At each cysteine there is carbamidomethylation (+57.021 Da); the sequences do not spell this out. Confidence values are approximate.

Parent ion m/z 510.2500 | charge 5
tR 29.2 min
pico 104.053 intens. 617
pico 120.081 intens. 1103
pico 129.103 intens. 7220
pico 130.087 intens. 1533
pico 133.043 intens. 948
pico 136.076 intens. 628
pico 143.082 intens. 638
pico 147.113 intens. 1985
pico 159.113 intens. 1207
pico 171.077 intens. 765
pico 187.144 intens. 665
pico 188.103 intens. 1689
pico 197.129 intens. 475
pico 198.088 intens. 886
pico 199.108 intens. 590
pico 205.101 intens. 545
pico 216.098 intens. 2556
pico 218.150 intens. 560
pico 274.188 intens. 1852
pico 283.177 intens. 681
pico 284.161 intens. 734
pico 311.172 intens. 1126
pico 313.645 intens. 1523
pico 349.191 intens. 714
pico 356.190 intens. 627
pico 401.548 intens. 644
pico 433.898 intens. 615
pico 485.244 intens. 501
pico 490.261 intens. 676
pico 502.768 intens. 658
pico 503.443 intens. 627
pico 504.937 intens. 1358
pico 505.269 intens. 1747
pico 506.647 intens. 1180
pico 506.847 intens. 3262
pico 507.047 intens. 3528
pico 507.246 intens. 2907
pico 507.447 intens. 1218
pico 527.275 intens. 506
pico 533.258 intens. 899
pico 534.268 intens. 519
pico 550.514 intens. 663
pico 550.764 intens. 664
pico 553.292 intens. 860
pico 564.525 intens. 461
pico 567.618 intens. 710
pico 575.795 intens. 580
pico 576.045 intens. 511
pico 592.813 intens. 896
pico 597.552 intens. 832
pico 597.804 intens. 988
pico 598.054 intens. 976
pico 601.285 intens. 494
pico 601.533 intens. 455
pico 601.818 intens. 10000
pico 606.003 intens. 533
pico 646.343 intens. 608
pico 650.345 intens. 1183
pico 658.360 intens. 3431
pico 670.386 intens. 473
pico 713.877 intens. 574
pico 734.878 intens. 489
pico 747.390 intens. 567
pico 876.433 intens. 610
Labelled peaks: [(147.113, "y1"), (218.150, "y2"), (349.191, "y3"), (527.275, "y9²⁺"), (734.878, "y13²⁺"), (567.618, "y15³⁺"), (129.103, "y1-H2O"), (130.087, "y1-NH3"), (133.043, "a1"), (506.647, "precursor-H2O⁵⁺"), (506.847, "precursor-NH3⁵⁺"), (104.053, "M immonium"), (120.081, "F immonium"), (507.047, "precursor-NH3⁵⁺ M+1"), (507.246, "precursor-NH3⁵⁺ M+2"), (507.447, "precursor-NH3⁵⁺ M+3")]
Assignment: CSERWKTMSAKEKGKFEDMAK
Estimated confidence: very likely
Lower-ranked matches: none found
Modifications: only the fixed ones
Elemental formula: C108H175N31O34S3
Monoisotopic mass: 2546.2080 Da
Mass error: +2.2 ppm
Cleavages seen: 6 of 20
Neutral mass: 2546.214 Da
Order taken from the database: C1-K6, T7-M8, S9-E12, K13-D18

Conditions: Sample from Homo sapiens. Conditions of this sample: strain: K562; material: cytoplasmic fraction; extract: total protein; method: nanoLC-MS/MS Q Exactive Plus, data-dependent; fraction: unfractionated. Digestion was done with trypsin. For these spectra the fragmentation method was HCD.